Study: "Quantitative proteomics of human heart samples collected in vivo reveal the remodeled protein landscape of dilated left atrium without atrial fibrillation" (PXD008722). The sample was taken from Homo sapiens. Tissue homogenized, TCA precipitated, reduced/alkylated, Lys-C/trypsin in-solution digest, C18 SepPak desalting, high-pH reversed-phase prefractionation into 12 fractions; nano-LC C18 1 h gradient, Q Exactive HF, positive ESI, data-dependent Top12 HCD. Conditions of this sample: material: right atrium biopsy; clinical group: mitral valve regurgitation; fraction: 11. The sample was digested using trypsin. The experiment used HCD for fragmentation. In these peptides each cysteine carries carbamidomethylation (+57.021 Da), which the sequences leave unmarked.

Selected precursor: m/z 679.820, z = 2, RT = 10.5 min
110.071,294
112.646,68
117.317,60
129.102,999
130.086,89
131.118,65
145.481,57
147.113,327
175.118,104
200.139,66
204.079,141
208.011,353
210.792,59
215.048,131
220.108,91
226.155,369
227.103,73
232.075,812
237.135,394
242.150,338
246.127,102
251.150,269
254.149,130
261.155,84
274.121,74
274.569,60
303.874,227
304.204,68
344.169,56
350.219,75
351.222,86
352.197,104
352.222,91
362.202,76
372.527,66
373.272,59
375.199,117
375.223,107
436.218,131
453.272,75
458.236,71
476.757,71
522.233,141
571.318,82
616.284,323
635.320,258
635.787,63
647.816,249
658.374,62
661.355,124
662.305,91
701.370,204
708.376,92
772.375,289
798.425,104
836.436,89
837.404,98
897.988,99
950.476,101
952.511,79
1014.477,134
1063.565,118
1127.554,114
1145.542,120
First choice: ACINQHLM(+15.99)NNK [confident]
PTMs: oxidation on M8
Share of listed intensity explained: 47%
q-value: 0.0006
From protein: E3 ubiquitin-protein ligase RNF123 (RNF123, Q5XPI4)
Location: 1276-1286
Taxon: Homo sapiens
Measured neutral mass: 1357.625 Da
Order not shown by the fragments: A1-C2, N4-Q5
Peak identities: 147.11 = y1, 261.16 = y2, 375.20 = y3, 522.23 = y4, 635.32 = y5, 772.38 = y6, 1014.48 = y8, 1127.55 = y9, 232.08 = b2, 837.40 = b7, 129.10 = y1-H2O, 130.09 = y1-NH3, 458.24 = y4-CH4SO, 571.32 = y5-CH4SO, 708.38 = y6-CH4SO, 836.44 = y7-CH4SO, 950.48 = y8-CH4SO, 1063.57 = y9-CH4SO, 635.79 = y10-NH3(2+), 204.08 = a2, 647.82 = parent-CH4SO(2+), 110.07 = H immonium